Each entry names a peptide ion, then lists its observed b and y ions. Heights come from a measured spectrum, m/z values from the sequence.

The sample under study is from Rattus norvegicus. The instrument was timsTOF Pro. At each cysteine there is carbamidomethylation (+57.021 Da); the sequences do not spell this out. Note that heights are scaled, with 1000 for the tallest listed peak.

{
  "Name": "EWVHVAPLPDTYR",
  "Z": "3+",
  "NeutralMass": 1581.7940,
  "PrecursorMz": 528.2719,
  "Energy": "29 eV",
  "ions": [[326.158, 609, "y5++"], [361.685, 413, "b6++"], [410.211, 382, "b7++"], [439.230, 249, "y3"], [552.257, 355, "b4"], [554.257, 187, "y4"], [584.809, 355, "y10++"], [623.317, 253, "b11++"], [651.310, 1000, "y5"], [651.325, 369, "b5"], [722.362, 396, "b6"], [764.394, 40, "y6"], [819.415, 227, "b7"], [861.446, 298, "y7"], [932.484, 196, "y8"], [932.499, 338, "b8"], [1031.552, 102, "y9"]]
}

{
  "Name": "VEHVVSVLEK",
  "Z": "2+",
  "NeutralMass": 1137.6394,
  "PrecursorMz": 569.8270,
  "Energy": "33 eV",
  "ions": [[276.155, 523, "y2"], [366.177, 406, "b3"], [389.239, 482, "y3"], [465.246, 500, "b4"], [488.308, 271, "y4"], [564.314, 441, "b5"], [575.340, 353, "y5"], [651.346, 400, "b6"], [674.408, 700, "y6"], [750.414, 247, "b7"], [773.477, 1000, "y7"], [863.499, 329, "b8"], [910.536, 394, "y8"], [992.541, 253, "b9"], [1039.578, 318, "y9"]]
}

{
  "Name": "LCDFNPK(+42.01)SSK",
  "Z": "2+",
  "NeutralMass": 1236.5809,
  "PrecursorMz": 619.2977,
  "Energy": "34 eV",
  "ions": [[234.145, 307, "y2"], [274.122, 163, "b2"], [321.177, 200, "y3"], [389.149, 287, "b3"], [491.282, 262, "y4"], [536.217, 158, "b4"], [588.335, 1000, "y5"], [650.260, 287, "b5"], [702.378, 342, "y6"], [747.313, 149, "b6"], [849.446, 285, "y7"], [917.419, 64, "b7"], [964.473, 695, "y8"], [1124.504, 354, "y9"]]
}

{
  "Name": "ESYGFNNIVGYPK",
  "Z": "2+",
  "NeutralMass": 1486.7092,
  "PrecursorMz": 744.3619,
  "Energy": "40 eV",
  "ions": [[244.166, 713, "y2"], [380.145, 1000, "b3"], [437.167, 60, "b4"], [464.250, 600, "y4"], [563.319, 313, "y5"], [584.235, 413, "b5"], [676.403, 220, "y6"], [790.446, 300, "y7"], [812.321, 307, "b7"], [904.489, 280, "y8"], [1051.557, 153, "y9"], [1108.579, 413, "y10"]]
}

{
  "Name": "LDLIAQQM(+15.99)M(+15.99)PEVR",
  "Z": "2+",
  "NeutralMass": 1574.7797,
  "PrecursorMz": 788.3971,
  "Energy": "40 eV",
  "ions": [[342.202, 909, "b3"], [403.230, 636, "y3"], [455.286, 948, "b4"], [500.283, 831, "y4"], [526.324, 403, "b5"], [647.318, 1000, "y5"], [654.382, 493, "b6"], [794.354, 260, "y6"], [922.412, 740, "y7"], [929.476, 299, "b8"], [1050.471, 584, "y8"], [1076.511, 299, "b9"], [1121.508, 584, "y9"], [1234.592, 480, "y10"], [1347.676, 195, "y11"]]
}

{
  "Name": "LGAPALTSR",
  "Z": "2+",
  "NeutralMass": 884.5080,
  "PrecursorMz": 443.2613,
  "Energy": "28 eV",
  "ions": [[339.203, 71, "b4"], [363.199, 283, "y3"], [410.240, 222, "b5"], [476.283, 499, "y4"], [547.320, 552, "y5"], [644.373, 1000, "y6"], [715.410, 312, "y7"], [772.431, 807, "y8"]]
}

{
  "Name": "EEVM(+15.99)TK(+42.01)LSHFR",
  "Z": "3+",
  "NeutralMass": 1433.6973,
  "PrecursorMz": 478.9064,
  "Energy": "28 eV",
  "ions": [[322.187, 483, "y2"], [330.185, 700, "y5++"], [415.238, 708, "y6++"], [459.246, 283, "y3"], [465.761, 1000, "y7++"], [539.279, 942, "y8++"], [546.278, 633, "y4"], [588.813, 592, "y9++"], [659.362, 358, "y5"], [829.468, 350, "y6"], [930.516, 583, "y7"], [1077.551, 642, "y8"]]
}

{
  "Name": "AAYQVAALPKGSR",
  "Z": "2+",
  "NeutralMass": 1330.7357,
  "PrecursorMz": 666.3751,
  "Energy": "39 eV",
  "ions": [[306.145, 526, "b3"], [434.203, 455, "b4"], [533.272, 372, "b5"], [544.320, 1000, "y5"], [657.404, 699, "y6"], [675.346, 487, "b7"], [728.441, 372, "y7"], [799.478, 295, "y8"], [898.547, 833, "y9"], [1026.605, 474, "y10"]]
}

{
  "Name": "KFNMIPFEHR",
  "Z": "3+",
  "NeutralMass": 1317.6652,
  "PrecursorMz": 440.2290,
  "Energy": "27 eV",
  "ions": [[276.171, 409, "b2"], [312.178, 431, "y2"], [343.174, 686, "y5++"], [390.214, 482, "b3"], [441.220, 467, "y3"], [521.254, 474, "b4"], [522.258, 599, "y8++"], [588.289, 613, "y4"], [634.338, 453, "b5"], [685.342, 1000, "y5"]]
}

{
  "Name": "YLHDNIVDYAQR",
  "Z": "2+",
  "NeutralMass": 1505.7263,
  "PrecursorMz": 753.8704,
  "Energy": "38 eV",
  "ions": [[414.214, 721, "b3"], [529.241, 349, "b4"], [537.278, 604, "y4"], [643.283, 256, "b5"], [652.305, 357, "y5"], [751.373, 542, "y6"], [756.367, 1000, "b6"], [864.457, 488, "y7"], [970.463, 504, "b8"], [978.500, 488, "y8"], [1093.527, 457, "y9"], [1133.526, 186, "b9"], [1230.586, 527, "y10"]]
}

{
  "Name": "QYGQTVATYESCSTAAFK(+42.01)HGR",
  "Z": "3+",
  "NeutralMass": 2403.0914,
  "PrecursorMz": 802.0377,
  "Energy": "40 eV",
  "ions": [[292.129, 449, "b2"], [343.690, 348, "y5++"], [349.151, 444, "b3"], [369.199, 159, "y3"], [414.727, 362, "y7++"], [465.251, 435, "y8++"], [477.209, 396, "b4"], [508.767, 386, "y9++"], [539.305, 575, "y4"], [578.257, 285, "b5"], [588.783, 584, "y10++"], [632.299, 1000, "y11++"], [677.325, 324, "b6"], [686.373, 396, "y5"], [696.820, 242, "y12++"], [748.362, 227, "b7"], [757.410, 749, "y6"], [778.352, 860, "y13++"], [828.448, 483, "y7"], [828.875, 522, "y14++"], [849.410, 473, "b8"], [864.394, 739, "y15++"], [913.928, 464, "y16++"], [929.495, 155, "y8"], [964.452, 261, "y17++"], [1012.473, 164, "b9"], [1016.527, 217, "y9"], [1028.481, 338, "y18++"], [1056.992, 763, "y19++"], [1138.524, 319, "y20++"], [1141.516, 106, "b10"], [1263.590, 251, "y11"], [1656.744, 43, "y14"]]
}

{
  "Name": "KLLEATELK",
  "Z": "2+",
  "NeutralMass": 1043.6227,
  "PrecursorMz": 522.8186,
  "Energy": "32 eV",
  "ions": [[260.197, 92, "y2"], [355.270, 65, "b3"], [389.239, 224, "y3"], [484.313, 173, "b4"], [490.287, 158, "y4"], [555.350, 195, "b5"], [561.324, 589, "y5"], [656.398, 121, "b6"], [690.367, 511, "y6"], [785.440, 389, "b7"], [803.451, 1000, "y7"], [898.524, 71, "b8"], [916.535, 786, "y8"]]
}

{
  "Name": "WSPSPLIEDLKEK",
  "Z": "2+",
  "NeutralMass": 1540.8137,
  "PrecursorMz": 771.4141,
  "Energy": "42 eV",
  "ions": [[274.119, 734, "b2"], [276.155, 363, "y2"], [404.250, 444, "y3"], [458.203, 411, "b4"], [517.334, 508, "y4"], [668.340, 524, "b6"], [761.404, 73, "y6"], [781.424, 363, "b7"], [874.488, 1000, "y7"], [910.467, 266, "b8"], [987.572, 298, "y8"], [1025.494, 306, "b9"], [1084.625, 589, "y9"], [1171.657, 306, "y10"], [1268.710, 548, "y11"]]
}